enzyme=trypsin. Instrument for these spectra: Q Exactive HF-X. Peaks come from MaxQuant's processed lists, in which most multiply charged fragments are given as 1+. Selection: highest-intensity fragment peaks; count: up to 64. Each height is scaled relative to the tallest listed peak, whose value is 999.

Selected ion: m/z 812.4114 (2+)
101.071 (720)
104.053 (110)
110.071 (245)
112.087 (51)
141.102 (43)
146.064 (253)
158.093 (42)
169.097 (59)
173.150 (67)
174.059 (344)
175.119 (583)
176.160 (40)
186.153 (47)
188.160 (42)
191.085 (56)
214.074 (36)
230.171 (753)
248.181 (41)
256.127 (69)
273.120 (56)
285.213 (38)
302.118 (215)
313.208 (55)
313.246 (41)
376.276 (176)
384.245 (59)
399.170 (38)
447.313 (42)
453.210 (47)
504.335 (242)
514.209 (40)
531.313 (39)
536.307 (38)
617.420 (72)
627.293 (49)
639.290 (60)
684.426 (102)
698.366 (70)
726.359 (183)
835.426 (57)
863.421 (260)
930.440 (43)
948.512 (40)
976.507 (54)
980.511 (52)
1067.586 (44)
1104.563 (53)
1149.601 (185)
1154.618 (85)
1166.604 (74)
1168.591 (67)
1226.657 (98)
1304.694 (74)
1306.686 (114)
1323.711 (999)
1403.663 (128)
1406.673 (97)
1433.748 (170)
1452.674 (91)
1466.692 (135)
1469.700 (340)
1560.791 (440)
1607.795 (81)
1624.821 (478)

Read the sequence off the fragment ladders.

The uncharged mass of the precursor at m/z 812.4114 (2+) is 1622.808 Da.

Here is the y series, read from the C-terminus and starting from water plus a proton (19.018):
y1 175.119: +156.101 = R
y3 453.210: +278.091 = a gap (could be D + Y, or F + M, or M + M(+15.99), in either order)
y4 639.290: +186.080 = W
y6 1067.586: +428.296 = a gap (could be A + K(+229.16), in either order)
y7 1154.618: +87.032 = S
Going from the last y ion to the whole peptide (MH+): 469.20 = a gap (residues unknown)

b-ion series, N-terminus onward, starting at 1.007 (a proton):
b1 174.059: +173.052 = M with the terminal +42.01
b2 302.118: +128.059 = Q
b3 399.170: +97.052 = P

b 399.170 plus y 1154.618 differs from the neutral mass plus two protons by 71.03 = A

That gives (ac)-MQPAS{428.296}W{278.091}R; these steps do not settle the rest.

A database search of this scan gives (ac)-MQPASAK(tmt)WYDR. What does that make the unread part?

428.296 Da is AK(tmt), whose residues add up to 428.295.
278.091 Da is YD, whose residues add up to 278.090.
The whole peptide comes to 1622.808 Da, against 1622.808 measured.

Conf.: 99%
Fragment ions: 101.071 -> imm. Q, 104.053 -> imm. M, 112.087 -> imm. R-NH3, 146.064 -> a1, 158.093 -> y1-NH3, 174.059 -> b1, 175.119 -> y1, 230.171 -> intact tag, 256.127 -> int(PAS), 273.120 -> y2-NH3, 302.118 -> b2, 399.170 -> b3, 453.210 -> y3, 639.290 -> y4, 684.426 -> int(PASAK(tmt)), 1067.586 -> y6, 1154.618 -> y7, 1304.694 -> y9-H2O, 1433.748 -> y10-NH3